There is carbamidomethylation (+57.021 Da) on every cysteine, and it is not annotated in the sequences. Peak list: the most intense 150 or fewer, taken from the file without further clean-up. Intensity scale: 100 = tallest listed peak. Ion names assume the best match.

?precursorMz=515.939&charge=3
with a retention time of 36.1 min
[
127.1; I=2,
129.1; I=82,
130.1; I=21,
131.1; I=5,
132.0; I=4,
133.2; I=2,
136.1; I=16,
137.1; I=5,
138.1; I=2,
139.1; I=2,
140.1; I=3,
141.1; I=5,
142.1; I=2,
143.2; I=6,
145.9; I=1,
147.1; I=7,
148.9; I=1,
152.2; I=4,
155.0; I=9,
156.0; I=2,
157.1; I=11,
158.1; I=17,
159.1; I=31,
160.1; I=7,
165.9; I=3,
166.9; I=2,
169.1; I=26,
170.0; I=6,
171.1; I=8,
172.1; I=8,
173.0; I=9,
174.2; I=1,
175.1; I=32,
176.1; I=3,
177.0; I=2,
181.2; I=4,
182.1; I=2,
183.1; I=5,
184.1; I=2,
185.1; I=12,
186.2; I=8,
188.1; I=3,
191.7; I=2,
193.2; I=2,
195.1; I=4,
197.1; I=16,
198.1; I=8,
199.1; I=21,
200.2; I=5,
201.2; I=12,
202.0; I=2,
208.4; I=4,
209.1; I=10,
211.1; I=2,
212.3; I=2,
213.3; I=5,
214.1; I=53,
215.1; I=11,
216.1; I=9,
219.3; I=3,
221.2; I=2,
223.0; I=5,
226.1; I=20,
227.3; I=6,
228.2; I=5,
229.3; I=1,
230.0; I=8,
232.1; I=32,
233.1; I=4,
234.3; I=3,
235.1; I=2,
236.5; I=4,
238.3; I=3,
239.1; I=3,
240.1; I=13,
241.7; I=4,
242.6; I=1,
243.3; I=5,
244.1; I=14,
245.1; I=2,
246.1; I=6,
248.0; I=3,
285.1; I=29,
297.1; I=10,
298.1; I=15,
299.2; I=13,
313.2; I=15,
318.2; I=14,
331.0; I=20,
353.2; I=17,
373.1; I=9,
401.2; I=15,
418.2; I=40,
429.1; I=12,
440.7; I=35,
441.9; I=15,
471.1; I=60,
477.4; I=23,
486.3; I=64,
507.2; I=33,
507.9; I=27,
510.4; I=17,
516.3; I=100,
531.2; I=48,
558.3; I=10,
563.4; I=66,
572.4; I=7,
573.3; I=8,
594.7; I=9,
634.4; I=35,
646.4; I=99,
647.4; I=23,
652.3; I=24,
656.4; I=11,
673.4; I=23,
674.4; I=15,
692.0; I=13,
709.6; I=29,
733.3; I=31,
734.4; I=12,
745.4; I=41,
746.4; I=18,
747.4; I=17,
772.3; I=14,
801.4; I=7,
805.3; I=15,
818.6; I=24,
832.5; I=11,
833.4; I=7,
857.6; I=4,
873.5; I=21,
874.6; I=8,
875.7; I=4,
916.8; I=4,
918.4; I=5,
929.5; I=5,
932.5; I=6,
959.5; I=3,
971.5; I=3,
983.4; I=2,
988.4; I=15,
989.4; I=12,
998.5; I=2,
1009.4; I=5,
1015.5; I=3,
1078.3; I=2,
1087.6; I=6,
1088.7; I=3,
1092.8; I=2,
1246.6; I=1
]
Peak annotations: 175.1 y1 +R, 232.1 y2 +G, 418.2 y3 +W, 531.2 y4 +I, 646.4 y5 +D, 745.4 y6 +V, 873.5 y7 +K, 988.4 y8 +D, 1087.6 y9 +V, 594.7 y10^2+ +T, 652.3 y12^2+ +GG, 709.6 y13^2+ +D, 244.1 b2 +KD, 558.3 b6, 673.4 b7 +D, 801.4 b8 +K, 1015.5 b10 +VD, 157.1 y1-H2O, 158.1 y1-NH3, 214.1 y2-H2O, 971.5 y8-NH3, 226.1 b2-H2O, 441.9 b9-H2O^2+, 401.2 b8^2+ or y3-NH3, 159.1 immonium W, 647.4 y5 13C, 746.4 y6 13C, 874.6 y7 13C, 989.4 y8 13C, 1088.7 y9 13C
Call: KDGGTVDKVDIWGR
Est. probability: 99%
Share of listed intensity explained: 34% | Bonds covered: 12 of 13 | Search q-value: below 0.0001 | From protein: Small ribosomal subunit protein bS6 (rpsF, A0R7F9) | Location: 26-39 | Species: Mycolicibacterium smegmatis | Measured neutral mass: 1544.795 Da | Residues whose order the peaks leave open: none

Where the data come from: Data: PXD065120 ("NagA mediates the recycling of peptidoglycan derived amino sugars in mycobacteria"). Sampled organism(s): Mycolicibacterium smegmatis. Sample conditions: material: whole cells; medium: Middlebrook 7H9; time: mid-exponential phase (OD600 0.8); genotype: wild type. Peptides were produced with trypsin as the protease. The spectra were recorded on Orbitrap Fusion. Low-resolution MS/MS; allow 0.5 m/z on fragment masses.